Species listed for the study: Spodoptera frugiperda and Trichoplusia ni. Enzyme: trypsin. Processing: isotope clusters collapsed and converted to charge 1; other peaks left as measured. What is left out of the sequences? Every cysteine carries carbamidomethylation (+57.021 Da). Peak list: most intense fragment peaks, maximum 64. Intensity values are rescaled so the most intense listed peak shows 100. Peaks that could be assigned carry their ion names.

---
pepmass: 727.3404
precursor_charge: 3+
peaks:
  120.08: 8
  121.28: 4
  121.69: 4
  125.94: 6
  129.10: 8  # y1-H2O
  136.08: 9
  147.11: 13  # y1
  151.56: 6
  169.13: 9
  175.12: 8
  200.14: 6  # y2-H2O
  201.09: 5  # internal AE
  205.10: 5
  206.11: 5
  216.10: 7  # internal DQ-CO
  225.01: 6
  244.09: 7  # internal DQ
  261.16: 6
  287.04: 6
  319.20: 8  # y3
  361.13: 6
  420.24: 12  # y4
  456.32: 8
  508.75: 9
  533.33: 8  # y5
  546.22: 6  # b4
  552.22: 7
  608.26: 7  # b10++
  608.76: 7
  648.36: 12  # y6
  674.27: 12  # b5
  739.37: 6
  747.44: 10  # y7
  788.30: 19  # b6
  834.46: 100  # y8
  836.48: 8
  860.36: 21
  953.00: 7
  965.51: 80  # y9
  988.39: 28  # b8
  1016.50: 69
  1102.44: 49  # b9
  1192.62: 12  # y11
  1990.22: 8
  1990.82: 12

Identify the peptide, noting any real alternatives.
NRCDQNAENLMSVDLTTAK
Probability: 99%

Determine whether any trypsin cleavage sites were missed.
1 altogether: after R2.

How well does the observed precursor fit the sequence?
Using the theoretical m/z of 727.3405, one obtains an error of -0.2 ppm.

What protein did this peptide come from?
Helicase SKI2W isoform X1 (LOC118275615, A0A9R0EVY7, Spodoptera frugiperda), residues 572 to 590; number of other genes with the same peptide: 2.